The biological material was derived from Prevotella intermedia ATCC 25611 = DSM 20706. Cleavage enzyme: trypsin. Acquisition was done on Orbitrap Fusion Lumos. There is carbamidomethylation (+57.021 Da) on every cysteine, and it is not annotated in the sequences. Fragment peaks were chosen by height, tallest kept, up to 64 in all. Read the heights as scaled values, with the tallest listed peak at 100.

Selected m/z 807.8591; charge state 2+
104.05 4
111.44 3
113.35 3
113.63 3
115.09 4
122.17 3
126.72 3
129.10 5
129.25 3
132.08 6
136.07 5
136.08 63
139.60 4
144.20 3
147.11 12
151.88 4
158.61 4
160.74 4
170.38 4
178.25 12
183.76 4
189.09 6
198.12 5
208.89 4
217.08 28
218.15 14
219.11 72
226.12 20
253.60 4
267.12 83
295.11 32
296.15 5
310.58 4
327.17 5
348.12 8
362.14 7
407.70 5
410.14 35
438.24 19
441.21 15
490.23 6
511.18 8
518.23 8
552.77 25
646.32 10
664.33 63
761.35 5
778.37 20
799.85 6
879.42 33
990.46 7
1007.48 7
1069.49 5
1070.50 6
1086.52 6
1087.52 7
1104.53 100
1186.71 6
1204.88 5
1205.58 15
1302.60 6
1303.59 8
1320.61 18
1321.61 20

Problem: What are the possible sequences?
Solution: YMDTPQTNPEGYAK
Confidence: 99%

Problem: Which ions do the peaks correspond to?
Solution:
mz,ion
147.11,y1
218.15,y2
438.24,y4
664.33,y6
778.37,y7
879.42,y8
1007.48,y9
1104.53,y10
552.77,y10++
1205.58,y11
1320.61,y12
295.11,b2
410.14,b3
511.18,b4
129.10,y1-H2O
646.32,y6-H2O
761.35,y7-NH3
990.46,y9-NH3
1086.52,y10-H2O
1302.60,y12-H2O
1303.59,y12-NH3
267.12,a2
189.09,internal DT-CO
198.12,internal PQ-CO
217.08,internal DT
226.12,internal PQ
327.17,internal TPQ
348.12,internal MDT
441.21,internal PQTN
518.23,internal PEGYA
104.05,immonium M
136.08,immonium Y
1087.52,y10-H2O isotope
1321.61,y12 isotope